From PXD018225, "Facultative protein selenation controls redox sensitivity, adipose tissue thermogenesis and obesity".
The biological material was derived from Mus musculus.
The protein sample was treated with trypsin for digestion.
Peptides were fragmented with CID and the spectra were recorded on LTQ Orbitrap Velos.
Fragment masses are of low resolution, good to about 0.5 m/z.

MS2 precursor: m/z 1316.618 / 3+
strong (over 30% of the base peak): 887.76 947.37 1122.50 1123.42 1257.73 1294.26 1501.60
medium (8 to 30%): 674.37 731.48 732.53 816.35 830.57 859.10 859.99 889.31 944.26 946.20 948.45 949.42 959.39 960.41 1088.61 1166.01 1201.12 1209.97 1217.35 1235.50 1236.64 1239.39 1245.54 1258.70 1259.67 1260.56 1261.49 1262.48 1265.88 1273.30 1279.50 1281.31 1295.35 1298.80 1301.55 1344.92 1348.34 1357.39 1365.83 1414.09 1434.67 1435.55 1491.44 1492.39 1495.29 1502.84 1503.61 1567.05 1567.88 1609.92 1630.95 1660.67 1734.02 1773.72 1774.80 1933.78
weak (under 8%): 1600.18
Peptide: [TMT6plex]-SNQEQMPTDSSPSGEEQLGGPC[Nethylmaleimide]VLYC[Nethylmaleimide]GPSNK[TMT6plex]
Probability: 99%
Mods: a TMT 6/10/11-plex tag on the N-terminus, N-ethylmaleimide on C22, N-ethylmaleimide on C26 and a TMT 6/10/11-plex tag on K31 | Elemental formula: C160[13C]8H261N41[15N]2O60S3 | Cleavages seen: 16 of 30 | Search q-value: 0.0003
Annotated peaks:
mz,ion
674.37,y4
731.48,y5 +G
959.39,y6 +C[Nethylmaleimide]
1122.50,y7 +Y
1235.50,y8 +L
830.57,y11++ +PC[Nethylmaleimide]V
859.10,y12++ +G
1773.72,y13 +G
887.76,y13++
1166.01,y18++
1257.73,y20++ +PS
1301.55,y21++ +S
1344.92,y22++ +S
1501.60,y25++ +PTD
1630.95,y27++ +QM
816.35,b5
947.37,b6 +M
1260.56,b9 +PTD
1434.67,b11 +SS
1933.78,b16
1357.39,b23++
1414.09,b24++ +L
1495.29,b25++ +Y
1600.18,b26-H2O++
948.45,b6 13C
960.41,y6 13C
1123.42,y7 13C
1236.64,y8 13C
1261.49,b9 13C
1774.80,y13 13C